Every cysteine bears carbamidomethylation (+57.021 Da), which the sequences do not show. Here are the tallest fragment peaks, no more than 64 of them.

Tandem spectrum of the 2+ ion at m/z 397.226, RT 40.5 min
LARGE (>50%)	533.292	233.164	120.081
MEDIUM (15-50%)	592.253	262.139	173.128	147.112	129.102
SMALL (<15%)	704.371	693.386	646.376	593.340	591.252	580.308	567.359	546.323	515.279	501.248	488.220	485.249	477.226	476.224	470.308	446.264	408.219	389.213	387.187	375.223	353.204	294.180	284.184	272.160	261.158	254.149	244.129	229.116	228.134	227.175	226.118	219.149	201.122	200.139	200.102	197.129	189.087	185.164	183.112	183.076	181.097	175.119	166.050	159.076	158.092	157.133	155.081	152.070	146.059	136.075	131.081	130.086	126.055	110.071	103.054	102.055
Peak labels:
120.08  imm F
129.10  y1-H2O
130.09  y1-NH3
131.08  SA-CO internal
147.11  y1
159.08  SA internal
173.13  IS-CO internal
183.11  IS-H2O internal
201.12  IS internal
229.12  ID internal
233.16  a2
244.13  y2-H2O
254.15  ISA-H2O internal
261.16  b2
262.14  y2
272.16  ISA internal
375.22  y3
387.19  SAID internal
446.26  y4
515.28  y5-H2O
533.29  y5
646.38  y6
Peptide call: FISAIDK
How sure: 99%
Modified residues: none; Calculated mass: 792.4382 Da; Share of listed intensity explained: 73%; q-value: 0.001

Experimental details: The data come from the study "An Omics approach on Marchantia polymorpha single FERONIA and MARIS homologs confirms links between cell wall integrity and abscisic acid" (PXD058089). The sample analysed here came from Marchantia polymorpha. Sample conditions: run type: fraction series; material: thallus with rhizoids; pooled conditions: Tak-1, Tak-2, Mpfer-1, Mpmri-1; extract: strong cation exchange fractionation; fraction: SCX fraction 7. Enzymatic digestion was performed using trypsin. Instrument: Q Exactive Plus (fragmentation by HCD).